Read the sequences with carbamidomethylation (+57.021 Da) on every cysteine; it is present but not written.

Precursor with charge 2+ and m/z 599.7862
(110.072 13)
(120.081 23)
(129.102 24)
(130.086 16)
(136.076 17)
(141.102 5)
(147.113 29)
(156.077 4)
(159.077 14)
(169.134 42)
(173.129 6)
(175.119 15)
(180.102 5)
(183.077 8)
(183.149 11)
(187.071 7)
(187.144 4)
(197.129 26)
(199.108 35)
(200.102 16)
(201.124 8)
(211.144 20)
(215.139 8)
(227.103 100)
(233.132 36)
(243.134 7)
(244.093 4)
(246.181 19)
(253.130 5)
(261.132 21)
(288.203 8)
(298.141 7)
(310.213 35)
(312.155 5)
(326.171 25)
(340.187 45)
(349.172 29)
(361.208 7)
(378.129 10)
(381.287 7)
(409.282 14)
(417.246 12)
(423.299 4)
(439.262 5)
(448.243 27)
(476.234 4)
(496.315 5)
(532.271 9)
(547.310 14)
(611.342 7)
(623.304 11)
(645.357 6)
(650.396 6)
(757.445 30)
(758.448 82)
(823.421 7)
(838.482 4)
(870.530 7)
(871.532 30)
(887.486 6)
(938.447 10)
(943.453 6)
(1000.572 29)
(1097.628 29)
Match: M[+15.9949]LDSIFDDVK [firm, 99%]
Precursor error: -0.7 ppm
Matched intensity: 20%
Bonds covered: 7 of 9
Measured neutral mass: 1197.558 Da
Identified fragments:
(110.072 13) "unassigned"
(120.081 23) "immonium F"
(129.102 24) "y1-H2O"
(130.086 16) "y1-NH3"
(136.076 17) "unassigned"
(141.102 5) "unassigned"
(147.113 29) "y1"
(156.077 4) "unassigned"
(159.077 14) "unassigned"
(169.134 42) "unassigned"
(173.129 6) "unassigned"
(175.119 15) "unassigned"
(180.102 5) "unassigned"
(183.077 8) "unassigned"
(183.149 11) "unassigned"
(187.071 7) "unassigned"
(187.144 4) "unassigned"
(197.129 26) "b2-CH4SO"
(199.108 35) "unassigned"
(200.102 16) "unassigned"
(201.124 8) "unassigned"
(211.144 20) "unassigned"
(215.139 8) "unassigned"
(227.103 100) "unassigned"
(233.132 36) "a2"
(243.134 7) "unassigned"
(244.093 4) "unassigned"
(246.181 19) "y2"
(253.130 5) "unassigned"
(261.132 21) "unassigned"
(288.203 8) "unassigned"
(298.141 7) "unassigned"
(310.213 35) "unassigned"
(312.155 5) "y5++"
(326.171 25) "unassigned"
(340.187 45) "unassigned"
(349.172 29) "unassigned"
(361.208 7) "y3"
(378.129 10) "unassigned"
(381.287 7) "unassigned"
(409.282 14) "unassigned"
(417.246 12) "unassigned"
(423.299 4) "unassigned"
(439.262 5) "unassigned"
(448.243 27) "unassigned"
(476.234 4) "y4"
(496.315 5) "unassigned"
(532.271 9) "unassigned"
(547.310 14) "unassigned"
(611.342 7) "unassigned"
(623.304 11) "y5"
(645.357 6) "unassigned"
(650.396 6) "unassigned"
(757.445 30) "unassigned"
(758.448 82) "unassigned"
(823.421 7) "y7"
(838.482 4) "unassigned"
(870.530 7) "unassigned"
(871.532 30) "unassigned"
(887.486 6) "unassigned"
(938.447 10) "y8"
(943.453 6) "unassigned"
(1000.572 29) "unassigned"
(1097.628 29) "unassigned"

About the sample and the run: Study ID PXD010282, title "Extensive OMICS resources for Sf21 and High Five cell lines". Organisms in this study: Spodoptera frugiperda and Trichoplusia ni. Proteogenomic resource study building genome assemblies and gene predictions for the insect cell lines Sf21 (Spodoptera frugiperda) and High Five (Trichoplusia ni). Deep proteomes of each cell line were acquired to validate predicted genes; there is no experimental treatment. The sample: strain: Sf21; material: cells; extract: tryptic peptides, high pH reversed-phase prefractionated; method: MaxQuant Andromeda peak list, HCD FTMS. Proteins were subjected to digestion with trypsin. Fragment m/z values are singly charged equivalents where a charge could be assigned, and as recorded otherwise.